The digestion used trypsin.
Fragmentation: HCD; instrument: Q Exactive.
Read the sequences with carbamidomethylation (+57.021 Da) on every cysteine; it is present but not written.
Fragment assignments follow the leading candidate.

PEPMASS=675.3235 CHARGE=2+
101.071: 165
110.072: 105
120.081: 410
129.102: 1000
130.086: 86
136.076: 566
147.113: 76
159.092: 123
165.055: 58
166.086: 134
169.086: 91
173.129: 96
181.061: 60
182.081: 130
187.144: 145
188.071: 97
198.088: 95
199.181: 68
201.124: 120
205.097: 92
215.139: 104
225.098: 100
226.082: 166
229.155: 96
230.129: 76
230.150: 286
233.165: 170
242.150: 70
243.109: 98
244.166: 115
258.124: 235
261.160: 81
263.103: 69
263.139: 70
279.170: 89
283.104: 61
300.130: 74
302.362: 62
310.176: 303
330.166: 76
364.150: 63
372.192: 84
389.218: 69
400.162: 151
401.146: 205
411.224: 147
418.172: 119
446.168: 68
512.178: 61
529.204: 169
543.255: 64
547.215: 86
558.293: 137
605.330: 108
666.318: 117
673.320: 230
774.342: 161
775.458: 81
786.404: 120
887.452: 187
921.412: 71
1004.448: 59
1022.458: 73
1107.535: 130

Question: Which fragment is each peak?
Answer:
| m/z | ion |
|---|---|
| 182.081 | y1 +Y |
| 310.176 | y2 +K |
| 411.224 | y3 +T |
| 558.293 | y4 +F |
| 673.320 | y5 +D |
| 786.404 | y6 +I |
| 887.452 | y7 +T |
| 1107.535 | y9 +GY |
| 243.109 | b2 +QN |
| 300.130 | b3 +G |
| 225.098 | b2-H2O |
| 226.082 | b2-NH3 |
| 283.104 | b3-NH3 |
| 446.168 | b4-NH3 |
| 547.215 | b5-NH3 |
| 774.342 | b7-H2O |
| 921.412 | b8-H2O |
| 1022.458 | b9-H2O |
| 101.071 | a1 |
| 666.318 | prec-H2O 2+ |
| 187.144 | TI-CO internal |
| 215.139 | TI internal |
| 230.150 | TK internal |
| 263.103 | DF internal |
| 330.166 | TID internal |
| 364.150 | DFT internal |
| 120.081 | imm. F |
| 136.076 | imm. Y |

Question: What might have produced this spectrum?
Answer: QNGYTIDFTKY (secure, 99%)

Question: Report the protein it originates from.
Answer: Outer-membrane lipoprotein LolB (lolB, A0A128STQ0), residues 159 to 169.